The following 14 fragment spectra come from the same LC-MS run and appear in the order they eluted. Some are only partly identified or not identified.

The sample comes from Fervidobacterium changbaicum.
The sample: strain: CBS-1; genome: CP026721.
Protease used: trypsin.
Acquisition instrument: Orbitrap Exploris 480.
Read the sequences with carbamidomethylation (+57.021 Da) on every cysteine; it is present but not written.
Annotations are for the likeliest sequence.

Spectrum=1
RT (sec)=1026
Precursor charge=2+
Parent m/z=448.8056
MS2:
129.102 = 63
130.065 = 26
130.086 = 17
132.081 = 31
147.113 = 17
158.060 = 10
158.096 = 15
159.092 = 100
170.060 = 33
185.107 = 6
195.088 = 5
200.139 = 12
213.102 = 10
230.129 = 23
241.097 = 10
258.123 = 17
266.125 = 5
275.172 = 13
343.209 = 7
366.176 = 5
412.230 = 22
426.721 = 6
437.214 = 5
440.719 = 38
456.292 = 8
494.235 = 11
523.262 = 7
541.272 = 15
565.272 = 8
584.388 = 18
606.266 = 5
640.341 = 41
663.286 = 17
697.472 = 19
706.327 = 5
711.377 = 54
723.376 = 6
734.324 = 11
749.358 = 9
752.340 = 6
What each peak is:
200.139	b2
343.209	y3
456.292	y4
584.388	y5
697.472	y6
Candidates, best first:
1. AKIKIPAR - 0.90
Elemental formula: C41H77N13O9
Intensity explained: 9%
Neutral mass: 895.597 Da

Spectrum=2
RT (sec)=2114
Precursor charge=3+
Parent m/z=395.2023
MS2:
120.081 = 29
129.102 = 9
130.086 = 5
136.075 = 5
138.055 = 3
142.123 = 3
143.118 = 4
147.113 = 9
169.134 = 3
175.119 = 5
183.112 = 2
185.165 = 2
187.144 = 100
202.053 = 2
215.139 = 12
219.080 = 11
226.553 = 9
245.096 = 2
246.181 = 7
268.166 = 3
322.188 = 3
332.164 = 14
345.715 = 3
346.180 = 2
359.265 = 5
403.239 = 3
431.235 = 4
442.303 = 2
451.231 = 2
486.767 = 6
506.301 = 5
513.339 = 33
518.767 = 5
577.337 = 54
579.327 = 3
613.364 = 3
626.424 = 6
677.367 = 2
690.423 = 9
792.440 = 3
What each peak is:
120.081	imm(F)
175.119	y1
322.188	y2
346.180	y8+++
451.231	y3
486.767	y8-CH4SO++
518.767	y8++
579.327	y4
792.440	y6
Candidates, best first:
1. FPM[Oxidation]NVKEFR - 0.90
Elemental formula: C54H82N14O14S
Intensity explained: 15%
Neutral mass: 1182.585 Da

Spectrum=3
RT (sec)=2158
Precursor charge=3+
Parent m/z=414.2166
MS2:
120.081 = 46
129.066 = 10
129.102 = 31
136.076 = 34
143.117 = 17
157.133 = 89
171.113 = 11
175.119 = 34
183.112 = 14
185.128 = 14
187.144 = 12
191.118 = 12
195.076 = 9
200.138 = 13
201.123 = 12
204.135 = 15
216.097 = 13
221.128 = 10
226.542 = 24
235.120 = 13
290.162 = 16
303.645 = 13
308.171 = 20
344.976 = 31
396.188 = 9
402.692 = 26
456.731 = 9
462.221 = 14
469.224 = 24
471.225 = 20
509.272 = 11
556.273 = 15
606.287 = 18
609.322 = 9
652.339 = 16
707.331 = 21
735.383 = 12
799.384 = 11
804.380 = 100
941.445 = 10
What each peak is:
120.081	imm(F)
175.119	y1
187.144	a2
456.731	y7++
652.339	y5
735.383	y6-CH4SO
799.384	y6
Candidates, best first:
1. ITNLM[Oxidation]DFSKR - 0.90
Elemental formula: C53H89N15O17S
Intensity explained: 17%
Neutral mass: 1239.628 Da

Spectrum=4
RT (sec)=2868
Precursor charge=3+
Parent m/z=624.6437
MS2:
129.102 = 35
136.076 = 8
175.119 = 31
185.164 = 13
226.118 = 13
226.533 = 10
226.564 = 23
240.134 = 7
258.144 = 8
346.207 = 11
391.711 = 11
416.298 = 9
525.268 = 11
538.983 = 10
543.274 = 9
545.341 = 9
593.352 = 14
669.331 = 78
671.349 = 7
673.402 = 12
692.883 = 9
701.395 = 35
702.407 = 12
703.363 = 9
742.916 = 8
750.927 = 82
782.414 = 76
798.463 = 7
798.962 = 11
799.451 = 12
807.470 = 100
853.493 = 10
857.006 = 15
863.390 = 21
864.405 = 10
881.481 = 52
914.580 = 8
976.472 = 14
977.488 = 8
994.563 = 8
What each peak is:
129.102	y1-H2O
240.134	b2-H2O
258.144	b2
346.207	y3
525.268	b5-H2O
543.274	b5
703.363	y6
863.390	y7
976.472	y8
Candidates, best first:
1. EKGVEPQQLCDELAQK - 0.90
Elemental formula: C78H130N22O29S
Intensity explained: 15%
Neutral mass: 1870.909 Da

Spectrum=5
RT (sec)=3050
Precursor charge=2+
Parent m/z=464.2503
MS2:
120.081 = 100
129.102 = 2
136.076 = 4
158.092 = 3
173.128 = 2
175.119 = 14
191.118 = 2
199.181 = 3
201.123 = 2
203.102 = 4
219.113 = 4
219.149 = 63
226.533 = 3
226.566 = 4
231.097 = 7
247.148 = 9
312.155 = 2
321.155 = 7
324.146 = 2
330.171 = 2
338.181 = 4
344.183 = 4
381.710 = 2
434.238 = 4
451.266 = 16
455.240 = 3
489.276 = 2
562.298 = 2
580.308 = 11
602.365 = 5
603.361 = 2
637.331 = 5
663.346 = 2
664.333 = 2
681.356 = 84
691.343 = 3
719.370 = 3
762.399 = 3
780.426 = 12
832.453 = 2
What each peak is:
120.081	imm(F)
136.076	imm(Y)
158.092	y1-NH3
173.128	internal-VT-CO
175.119	y1
201.123	internal-VT
203.102	internal-TE-CO
219.149	a2
231.097	internal-TE
321.155	y2-NH3
338.181	y2
344.183	internal-TEL
381.710	y6-H2O++
434.238	y3-NH3
451.266	y3
455.240	parent-H2O++
562.298	y4-H2O
580.308	y4
663.346	y5-H2O
664.333	y5-NH3
681.356	y5
780.426	y6
Candidates, best first:
1. FVTELYR - 0.70
2. FVTEIYR - 0.25
Neutral mass: 926.486 Da

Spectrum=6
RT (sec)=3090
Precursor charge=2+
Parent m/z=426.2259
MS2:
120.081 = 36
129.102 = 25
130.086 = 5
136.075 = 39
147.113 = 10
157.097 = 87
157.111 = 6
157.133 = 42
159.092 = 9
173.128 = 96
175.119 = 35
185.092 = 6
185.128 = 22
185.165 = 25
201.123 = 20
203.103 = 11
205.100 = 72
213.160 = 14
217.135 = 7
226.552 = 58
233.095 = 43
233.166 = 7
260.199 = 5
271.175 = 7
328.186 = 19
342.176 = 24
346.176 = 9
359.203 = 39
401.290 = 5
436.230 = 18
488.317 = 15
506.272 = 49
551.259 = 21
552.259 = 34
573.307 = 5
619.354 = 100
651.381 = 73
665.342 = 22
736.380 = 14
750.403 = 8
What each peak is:
120.081	imm(F)
175.119	y1
205.100	a2
233.095	b2
342.176	y3-NH3
346.176	b3
359.203	y3
506.272	y4
619.354	y5
750.403	y6
Candidates, best first:
1. TMLFPSR - 0.99
Elemental formula: C38H62N10O10S
Intensity explained: 36%
Neutral mass: 850.437 Da

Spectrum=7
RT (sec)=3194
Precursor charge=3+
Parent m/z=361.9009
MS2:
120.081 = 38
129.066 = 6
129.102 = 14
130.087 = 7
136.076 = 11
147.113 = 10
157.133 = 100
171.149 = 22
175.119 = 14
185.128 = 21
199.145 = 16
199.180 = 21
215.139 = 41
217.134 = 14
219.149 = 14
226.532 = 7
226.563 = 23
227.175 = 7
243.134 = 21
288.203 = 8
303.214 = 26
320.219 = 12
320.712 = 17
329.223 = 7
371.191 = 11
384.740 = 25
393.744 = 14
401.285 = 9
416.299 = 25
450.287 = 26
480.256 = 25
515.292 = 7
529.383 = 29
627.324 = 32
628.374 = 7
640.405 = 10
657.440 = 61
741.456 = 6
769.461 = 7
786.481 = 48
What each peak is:
129.102	y1-H2O
130.087	y1-NH3
147.113	y1
157.133	a2
185.128	b2
199.180	internal-LL-CO
215.139	internal-LE-CO
227.175	internal-LL
243.134	internal-LE
303.214	y2
320.712	y5-NH3++
329.223	y5++
371.191	internal-LEQ
384.740	y6-H2O++
393.744	y6++
416.299	y3
450.287	y7++
529.383	y4
657.440	y5
769.461	y6-NH3
786.481	y6
Candidates, best first:
1. ALLEQIIRK - 0.99
Elemental formula: C49H90N14O13
Intensity explained: 66%
Neutral mass: 1082.681 Da

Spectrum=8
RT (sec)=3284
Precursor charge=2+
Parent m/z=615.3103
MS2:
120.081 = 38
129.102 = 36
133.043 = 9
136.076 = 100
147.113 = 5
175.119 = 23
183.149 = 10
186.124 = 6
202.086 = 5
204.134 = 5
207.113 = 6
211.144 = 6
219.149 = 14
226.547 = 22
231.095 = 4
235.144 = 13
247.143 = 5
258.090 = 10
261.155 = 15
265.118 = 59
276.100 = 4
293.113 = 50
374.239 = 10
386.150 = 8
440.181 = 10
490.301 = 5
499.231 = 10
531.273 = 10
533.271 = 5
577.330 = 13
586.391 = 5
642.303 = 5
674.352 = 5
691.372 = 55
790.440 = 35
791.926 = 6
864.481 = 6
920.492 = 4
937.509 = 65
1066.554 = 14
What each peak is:
120.081	imm(F)
136.076	imm(Y)
175.119	y1
219.149	internal-FV-CO
247.143	internal-FV
265.118	a2
293.113	b2
440.181	b3
490.301	y4
577.330	y5
674.352	y6-NH3
691.372	y6
790.440	y7
937.509	y8
1066.554	y9
Candidates, best first:
1. YEFVNSTTLR - 0.99
Elemental formula: C55H84N14O18
Intensity explained: 68%
Neutral mass: 1228.606 Da
Looks chimeric with: VYKEFGKEYDIVIGGK (3+, m/z 615.67): y1 147.113, y2 204.134, y3 261.155, y4 374.239, y6 586.391, y8 864.481

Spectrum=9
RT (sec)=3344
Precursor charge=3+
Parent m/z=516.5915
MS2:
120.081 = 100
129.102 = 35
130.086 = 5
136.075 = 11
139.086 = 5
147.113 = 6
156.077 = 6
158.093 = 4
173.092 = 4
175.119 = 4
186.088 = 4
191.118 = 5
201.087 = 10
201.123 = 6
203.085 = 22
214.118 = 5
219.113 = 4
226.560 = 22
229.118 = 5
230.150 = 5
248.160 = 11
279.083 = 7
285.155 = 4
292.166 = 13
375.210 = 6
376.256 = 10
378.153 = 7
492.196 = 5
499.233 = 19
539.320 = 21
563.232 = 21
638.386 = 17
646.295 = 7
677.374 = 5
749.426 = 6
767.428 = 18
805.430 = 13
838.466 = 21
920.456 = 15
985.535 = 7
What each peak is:
120.081	imm(F)
129.102	y1-H2O
130.086	y1-NH3
136.075	imm(Y)
147.113	y1
158.093	internal-NA-CO
173.092	internal-AE-CO
186.088	internal-NA
191.118	internal-AF-CO
201.087	internal-AE
201.123	internal-EV-CO
214.118	internal-VN
219.113	internal-AF
229.118	internal-EV
230.150	y2-H2O
248.160	y2
279.083	b2
285.155	internal-VNA
292.166	internal-YK
375.210	y6-H2O++
376.256	y3
378.153	b3
492.196	b4
499.233	b5-CH4SO
539.320	y4
563.232	b5
638.386	y5
749.426	y6-H2O
767.428	y6
838.466	y7
985.535	y8
Candidates, best first:
1. M[Oxidation]MVNAFAEVYKTK - 0.75
2. MM[Oxidation]VNAFAEVYKTK - 0.25
Neutral mass: 1546.753 Da

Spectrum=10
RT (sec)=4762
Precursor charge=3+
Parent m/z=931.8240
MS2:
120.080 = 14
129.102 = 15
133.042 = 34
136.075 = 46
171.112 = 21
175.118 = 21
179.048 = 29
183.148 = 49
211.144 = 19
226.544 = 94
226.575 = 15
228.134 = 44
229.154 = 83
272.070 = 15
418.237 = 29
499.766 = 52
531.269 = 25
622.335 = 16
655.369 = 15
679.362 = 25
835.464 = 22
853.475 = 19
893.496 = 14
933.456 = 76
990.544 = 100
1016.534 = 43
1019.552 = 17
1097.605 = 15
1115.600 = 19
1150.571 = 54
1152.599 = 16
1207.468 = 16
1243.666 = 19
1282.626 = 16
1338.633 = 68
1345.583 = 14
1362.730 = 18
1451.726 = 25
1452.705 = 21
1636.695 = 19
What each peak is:
129.102	y1-H2O
133.042	imm(C(cam))
136.075	imm(Y)
171.112	b2
228.134	internal-VQ
418.237	b8-H2O++
499.766	b9-H2O++
622.335	b11++
655.369	b6
679.362	y7
835.464	b8-H2O
853.475	b8
893.496	y9
990.544	y10
1016.534	b9
1097.605	b10-H2O
1115.600	b10
1150.571	y11
1243.666	b11
1338.633	y13
1451.726	y14
Candidates, best first:
1. GIIKENPTYVQVLGMCPTLATTTSAK - 0.90
Elemental formula: C122H205N31O39S2
Intensity explained: 55%
Neutral mass: 2792.450 Da

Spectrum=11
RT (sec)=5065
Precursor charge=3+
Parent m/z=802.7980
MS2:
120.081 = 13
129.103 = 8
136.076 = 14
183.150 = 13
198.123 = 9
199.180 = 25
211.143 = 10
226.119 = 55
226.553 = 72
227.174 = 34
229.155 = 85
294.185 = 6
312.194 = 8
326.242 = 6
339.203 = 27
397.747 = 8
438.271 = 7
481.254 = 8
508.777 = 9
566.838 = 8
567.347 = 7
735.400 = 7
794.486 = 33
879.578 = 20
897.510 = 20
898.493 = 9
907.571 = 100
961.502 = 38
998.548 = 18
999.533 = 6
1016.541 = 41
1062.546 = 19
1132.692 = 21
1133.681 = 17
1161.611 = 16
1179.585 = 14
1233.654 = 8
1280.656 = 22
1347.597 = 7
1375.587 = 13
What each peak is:
129.103	y1-H2O
339.203	b7-H2O++
397.747	b8++
438.271	internal-VLPQ
481.254	y8++
566.838	b11++
735.400	y6
794.486	b8
879.578	a9
897.510	y16-NH3++
907.571	b9
961.502	y8
998.548	y9-CH4SO
1062.546	y9
1132.692	b11
1161.611	y10
Candidates, best first:
1. IGTRAPVVLPQIVTPELTNM[Oxidation]LK - 0.90
Elemental formula: C108H188N28O31S
Intensity explained: 42%
Neutral mass: 2405.372 Da

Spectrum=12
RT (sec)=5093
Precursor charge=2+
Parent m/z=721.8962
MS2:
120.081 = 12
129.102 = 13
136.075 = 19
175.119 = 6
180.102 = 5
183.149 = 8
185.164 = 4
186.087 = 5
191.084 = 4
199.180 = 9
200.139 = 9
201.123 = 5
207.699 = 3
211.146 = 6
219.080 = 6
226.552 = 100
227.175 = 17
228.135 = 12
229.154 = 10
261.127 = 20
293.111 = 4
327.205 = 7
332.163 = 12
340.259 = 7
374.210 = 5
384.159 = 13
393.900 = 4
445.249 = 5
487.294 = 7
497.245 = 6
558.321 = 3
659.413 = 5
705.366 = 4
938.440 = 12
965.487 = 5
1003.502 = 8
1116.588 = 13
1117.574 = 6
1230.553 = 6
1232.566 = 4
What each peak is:
175.119	y1
200.139	a2
228.135	b2
327.205	b3
1003.502	y9
1116.588	y10
Candidates, best first:
1. NLVLSDEVLDAVR - 0.90
Elemental formula: C62H107N17O22
Intensity explained: 14%
Neutral mass: 1441.778 Da

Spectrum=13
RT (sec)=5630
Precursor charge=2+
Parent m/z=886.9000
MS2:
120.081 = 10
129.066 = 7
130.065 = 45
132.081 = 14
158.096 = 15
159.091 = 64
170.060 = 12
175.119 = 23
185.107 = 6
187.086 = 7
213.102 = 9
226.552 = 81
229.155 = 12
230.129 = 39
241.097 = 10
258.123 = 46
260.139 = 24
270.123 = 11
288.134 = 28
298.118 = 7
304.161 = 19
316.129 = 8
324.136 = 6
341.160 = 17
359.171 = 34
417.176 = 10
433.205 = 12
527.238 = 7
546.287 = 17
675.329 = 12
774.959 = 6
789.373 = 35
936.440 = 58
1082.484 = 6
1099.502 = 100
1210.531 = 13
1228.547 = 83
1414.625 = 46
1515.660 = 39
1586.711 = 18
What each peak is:
120.081	imm(F)
159.091	imm(W)
175.119	y1
230.129	a2
258.123	b2
260.139	internal-TW-CO
270.123	internal-TW-H2O
288.134	internal-TW
298.118	internal-WE-H2O
304.161	y2
316.129	internal-WE
341.160	b3-H2O
359.171	b3
417.176	internal-TWE
433.205	y3
527.238	b4-H2O
546.287	y4
675.329	y5
789.373	y6
936.440	y7
1082.484	y8-NH3
1099.502	y8
1210.531	y9-H2O
1228.547	y9
1414.625	y10
1515.660	y11
1586.711	y12
Candidates, best first:
1. WATWEYFNELEER - 0.99
Elemental formula: C83H109N19O25
Intensity explained: 77%
Neutral mass: 1771.785 Da

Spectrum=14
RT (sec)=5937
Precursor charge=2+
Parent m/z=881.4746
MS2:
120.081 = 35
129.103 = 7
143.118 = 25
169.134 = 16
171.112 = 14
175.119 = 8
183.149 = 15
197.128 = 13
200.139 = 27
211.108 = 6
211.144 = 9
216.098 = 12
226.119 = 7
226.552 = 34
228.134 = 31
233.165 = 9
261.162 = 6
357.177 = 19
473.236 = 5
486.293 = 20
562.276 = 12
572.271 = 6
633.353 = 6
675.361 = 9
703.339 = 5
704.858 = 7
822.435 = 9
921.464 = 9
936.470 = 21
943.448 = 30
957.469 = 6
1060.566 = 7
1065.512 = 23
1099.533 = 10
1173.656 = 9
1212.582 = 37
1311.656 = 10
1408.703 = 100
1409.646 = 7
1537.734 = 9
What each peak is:
120.081	imm(F)
129.103	y1-H2O
233.165	a2
261.162	b2
486.293	y4
572.271	b5-NH3
633.353	y5
1060.566	y9
1173.656	y10
Candidates, best first:
1. FLDNVIDVNVFPLEK - 0.90
Elemental formula: C83H128N18O24
Intensity explained: 16%
Neutral mass: 1760.935 Da